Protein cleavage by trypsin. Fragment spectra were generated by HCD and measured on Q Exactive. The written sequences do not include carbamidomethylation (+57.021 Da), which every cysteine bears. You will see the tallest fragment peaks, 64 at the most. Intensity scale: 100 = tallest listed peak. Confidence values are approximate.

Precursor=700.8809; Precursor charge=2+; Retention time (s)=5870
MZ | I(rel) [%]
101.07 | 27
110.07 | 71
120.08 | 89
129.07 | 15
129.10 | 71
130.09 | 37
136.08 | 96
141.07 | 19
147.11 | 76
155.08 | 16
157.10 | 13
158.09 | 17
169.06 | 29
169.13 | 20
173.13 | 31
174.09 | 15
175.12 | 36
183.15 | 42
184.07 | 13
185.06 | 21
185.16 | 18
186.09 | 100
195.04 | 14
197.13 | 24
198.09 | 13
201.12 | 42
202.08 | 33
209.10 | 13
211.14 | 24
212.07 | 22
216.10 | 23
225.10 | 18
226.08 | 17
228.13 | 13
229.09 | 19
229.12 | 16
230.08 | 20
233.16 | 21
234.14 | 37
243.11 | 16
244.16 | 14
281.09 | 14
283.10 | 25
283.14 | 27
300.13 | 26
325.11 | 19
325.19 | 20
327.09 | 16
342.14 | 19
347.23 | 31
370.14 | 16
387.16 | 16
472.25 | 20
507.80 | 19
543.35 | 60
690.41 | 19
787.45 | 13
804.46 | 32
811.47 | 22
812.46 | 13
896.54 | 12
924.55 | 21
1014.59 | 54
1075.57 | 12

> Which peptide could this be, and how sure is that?
ANNSPINFPVLSK
Estimated confidence: 0.99

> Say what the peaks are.
y1: 147.11
y2: 234.14
y3: 347.23
y5: 543.35
y6: 690.41
y7: 804.46
y9: 1014.59
y9²⁺: 507.80
b2: 186.09
b3: 300.13
b4: 387.16
y1-H2O: 129.10
y1-NH3: 130.09
b2-NH3: 169.06
b3-NH3: 283.10
b4-NH3: 370.14
a2: 158.09
int(PIN): 325.19
int(PINF): 472.25
immonium F: 120.08